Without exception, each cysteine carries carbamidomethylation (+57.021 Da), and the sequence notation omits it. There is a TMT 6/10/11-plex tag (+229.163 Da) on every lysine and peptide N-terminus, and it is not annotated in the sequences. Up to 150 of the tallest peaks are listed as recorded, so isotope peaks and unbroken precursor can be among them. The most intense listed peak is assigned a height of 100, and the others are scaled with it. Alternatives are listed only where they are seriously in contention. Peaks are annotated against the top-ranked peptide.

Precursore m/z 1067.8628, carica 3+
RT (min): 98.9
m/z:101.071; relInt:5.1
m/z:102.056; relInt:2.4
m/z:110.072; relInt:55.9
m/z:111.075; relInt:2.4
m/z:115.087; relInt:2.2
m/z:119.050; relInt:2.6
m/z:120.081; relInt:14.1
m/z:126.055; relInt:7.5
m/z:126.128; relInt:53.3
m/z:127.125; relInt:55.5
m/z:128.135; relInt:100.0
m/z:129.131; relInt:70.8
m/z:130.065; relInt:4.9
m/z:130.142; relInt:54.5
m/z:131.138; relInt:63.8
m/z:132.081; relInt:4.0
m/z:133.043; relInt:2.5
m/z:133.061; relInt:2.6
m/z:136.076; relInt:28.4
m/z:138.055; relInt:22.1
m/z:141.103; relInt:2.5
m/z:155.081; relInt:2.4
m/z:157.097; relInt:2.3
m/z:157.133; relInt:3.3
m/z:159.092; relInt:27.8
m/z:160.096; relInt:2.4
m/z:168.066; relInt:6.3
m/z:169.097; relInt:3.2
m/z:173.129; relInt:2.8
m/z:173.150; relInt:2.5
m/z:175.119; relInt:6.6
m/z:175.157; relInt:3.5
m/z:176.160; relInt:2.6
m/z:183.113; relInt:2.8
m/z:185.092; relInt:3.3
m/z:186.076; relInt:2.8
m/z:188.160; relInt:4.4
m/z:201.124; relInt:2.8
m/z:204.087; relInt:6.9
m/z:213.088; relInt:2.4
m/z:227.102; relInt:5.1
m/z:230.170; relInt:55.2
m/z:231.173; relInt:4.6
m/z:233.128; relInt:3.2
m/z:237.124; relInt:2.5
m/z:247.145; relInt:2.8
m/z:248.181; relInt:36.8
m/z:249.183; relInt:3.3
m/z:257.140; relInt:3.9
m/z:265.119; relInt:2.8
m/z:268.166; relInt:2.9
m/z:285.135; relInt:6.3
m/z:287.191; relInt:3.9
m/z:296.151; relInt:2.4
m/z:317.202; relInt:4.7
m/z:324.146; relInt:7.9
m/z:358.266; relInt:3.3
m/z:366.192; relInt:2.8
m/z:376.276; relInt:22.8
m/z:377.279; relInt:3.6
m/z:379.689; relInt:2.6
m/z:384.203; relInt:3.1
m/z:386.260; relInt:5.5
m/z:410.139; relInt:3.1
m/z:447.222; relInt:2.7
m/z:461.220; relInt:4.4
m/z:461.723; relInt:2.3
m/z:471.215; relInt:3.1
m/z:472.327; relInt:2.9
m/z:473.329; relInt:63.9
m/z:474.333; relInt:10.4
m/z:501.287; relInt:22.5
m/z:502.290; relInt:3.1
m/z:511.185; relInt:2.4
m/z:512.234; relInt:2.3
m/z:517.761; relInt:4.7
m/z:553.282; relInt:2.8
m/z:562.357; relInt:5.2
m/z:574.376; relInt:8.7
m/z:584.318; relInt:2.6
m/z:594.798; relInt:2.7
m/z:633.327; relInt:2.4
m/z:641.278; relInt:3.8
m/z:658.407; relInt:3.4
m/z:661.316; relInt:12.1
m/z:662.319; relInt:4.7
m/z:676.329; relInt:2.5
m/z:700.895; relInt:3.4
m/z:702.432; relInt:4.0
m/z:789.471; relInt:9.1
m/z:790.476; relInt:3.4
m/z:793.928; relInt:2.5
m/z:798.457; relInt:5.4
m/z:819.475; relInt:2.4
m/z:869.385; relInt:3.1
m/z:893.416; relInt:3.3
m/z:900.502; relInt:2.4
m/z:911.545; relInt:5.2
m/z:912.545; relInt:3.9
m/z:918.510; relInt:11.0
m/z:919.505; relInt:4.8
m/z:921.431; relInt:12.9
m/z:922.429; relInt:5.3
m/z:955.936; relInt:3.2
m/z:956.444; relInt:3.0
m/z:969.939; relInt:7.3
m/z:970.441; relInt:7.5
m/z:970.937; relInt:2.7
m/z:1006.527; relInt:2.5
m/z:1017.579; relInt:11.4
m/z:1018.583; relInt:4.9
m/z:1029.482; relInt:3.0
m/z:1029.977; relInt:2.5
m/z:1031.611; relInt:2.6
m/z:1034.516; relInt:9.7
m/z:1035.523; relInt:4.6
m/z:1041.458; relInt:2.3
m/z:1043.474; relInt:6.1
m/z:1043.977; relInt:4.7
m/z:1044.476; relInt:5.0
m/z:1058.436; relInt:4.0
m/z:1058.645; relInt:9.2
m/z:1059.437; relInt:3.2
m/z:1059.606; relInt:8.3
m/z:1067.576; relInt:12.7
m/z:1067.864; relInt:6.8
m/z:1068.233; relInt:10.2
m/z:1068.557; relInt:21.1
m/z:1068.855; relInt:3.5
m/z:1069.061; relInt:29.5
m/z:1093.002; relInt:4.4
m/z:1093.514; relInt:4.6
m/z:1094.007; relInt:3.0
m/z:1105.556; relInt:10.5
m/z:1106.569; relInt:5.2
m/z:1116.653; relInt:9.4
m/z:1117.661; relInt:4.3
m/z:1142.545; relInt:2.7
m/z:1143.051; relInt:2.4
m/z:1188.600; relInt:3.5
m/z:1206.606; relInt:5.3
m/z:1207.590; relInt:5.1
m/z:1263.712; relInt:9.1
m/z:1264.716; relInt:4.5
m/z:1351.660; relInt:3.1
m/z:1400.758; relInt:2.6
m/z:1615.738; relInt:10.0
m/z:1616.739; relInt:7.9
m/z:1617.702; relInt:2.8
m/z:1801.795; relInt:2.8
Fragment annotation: Q immonium (101.071); E immonium (102.056); H immonium (110.072); H immonium+i (111.075); F immonium (120.081); reporter (126.128); reporter (127.125); reporter (128.135); reporter (129.131); reporter (130.142); reporter (131.138); C(cam) immonium (133.043); Y immonium (136.076); W immonium (159.092); W immonium+i (160.096); intact tag (230.170); intact tag+i (231.173); int(TY-CO) (237.124); int(FV) (247.145); int(HF-CO) (257.140); int(TY) (265.119); int(HF) (285.135); b1 (287.191); int(WH-CO) (296.151); int(WH) (324.146); a2 (358.266); y1 (376.276); y1+i (377.279); int(HFV) (384.203); b2 (386.260); int(YMD) (410.139); int(WHF) (471.215); y2 (473.329); y2+i (474.333); b3 (501.287); b3+i (502.290); int(TYMD) (511.185); y3 (574.376); a4 (633.327); b4 (661.316); b4+i (662.319); y10^2 (700.895); y4 (702.432); y5 (789.471); y5+i (790.476); y11^2 (793.928); y6-H2O (900.502); y6 (918.510); b6 (921.431); b6+i (922.429); b14^2 (969.939); b14^2+i (970.441); b14^2+2i (970.937); a7 (1006.527); y7 (1017.579); y7+i (1018.583); b7 (1034.516); b7+i (1035.523); b15^2 (1043.474); b15^2+i (1043.977); b15^2+2i (1044.476); prec^3 (1067.864); b16^2 (1093.002); b8 (1105.556); b8+i (1106.569); y8 (1116.653); y8+i (1117.661); b17^2 (1142.545); b17^2+i (1143.051); b9-H2O (1188.600); b9 (1206.606); y9 (1263.712); y9+i (1264.716); b10-H2O (1351.660); y10 (1400.758); b12 (1615.738); b12+i (1616.739); b13 (1801.795)
What it could be:
1. GVDCPYLATYMDWHFVVESQTPK - secure, 99%
Calculated mass: 3200.5717 Da; Intensity explained: 73%; Bonds covered: 19 of 22; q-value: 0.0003

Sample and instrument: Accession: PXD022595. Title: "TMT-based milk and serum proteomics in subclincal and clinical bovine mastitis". Material from Bos taurus was analysed. The sample: material: serum. Protease: trypsin. The spectra were recorded on Q Exactive.